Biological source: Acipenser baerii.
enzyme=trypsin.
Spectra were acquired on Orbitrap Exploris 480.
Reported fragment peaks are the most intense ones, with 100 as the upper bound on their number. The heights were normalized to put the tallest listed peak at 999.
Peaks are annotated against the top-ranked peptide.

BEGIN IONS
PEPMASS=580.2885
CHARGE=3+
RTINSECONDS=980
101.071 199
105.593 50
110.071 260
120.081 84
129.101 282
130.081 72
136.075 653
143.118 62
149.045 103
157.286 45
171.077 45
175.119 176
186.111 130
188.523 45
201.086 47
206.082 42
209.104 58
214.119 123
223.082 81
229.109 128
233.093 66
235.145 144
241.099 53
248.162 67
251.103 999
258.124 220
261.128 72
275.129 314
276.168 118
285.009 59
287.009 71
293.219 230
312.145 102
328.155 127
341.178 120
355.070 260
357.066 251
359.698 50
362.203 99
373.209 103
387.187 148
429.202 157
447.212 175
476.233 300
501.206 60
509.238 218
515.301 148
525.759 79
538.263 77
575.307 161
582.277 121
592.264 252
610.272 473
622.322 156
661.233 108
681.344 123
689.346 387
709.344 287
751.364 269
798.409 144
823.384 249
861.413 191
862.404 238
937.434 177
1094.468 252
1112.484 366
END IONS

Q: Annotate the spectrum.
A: 110.071 -> imm(H), 129.101 -> y_1-H2O, 136.075 -> imm(Y), 275.129 -> b_2, 328.155 -> b_3-H2O, 387.187 -> y_3-H2O, 429.202 -> b_4-H2O, 447.212 -> b_4, 476.233 -> y_4, 525.759 -> b_9++, 575.307 -> y_5, 582.277 -> a_5, 592.264 -> b_5-H2O, 610.272 -> b_5, 681.344 -> a_6, 689.346 -> y_6, 709.344 -> b_6, 823.384 -> b_7, 937.434 -> b_8

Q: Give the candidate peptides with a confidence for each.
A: HHATYVNNLNVAEEK
Posterior probability: 99%

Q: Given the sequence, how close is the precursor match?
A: theoretical_mz=580.2884; error=+0.1 ppm.

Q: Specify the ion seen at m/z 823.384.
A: The peak at m/z 823.384 belongs to b_7, i.e. the first 7 residues (HHATYVN), charge 1+.

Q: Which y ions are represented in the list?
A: y4, y5 and y6.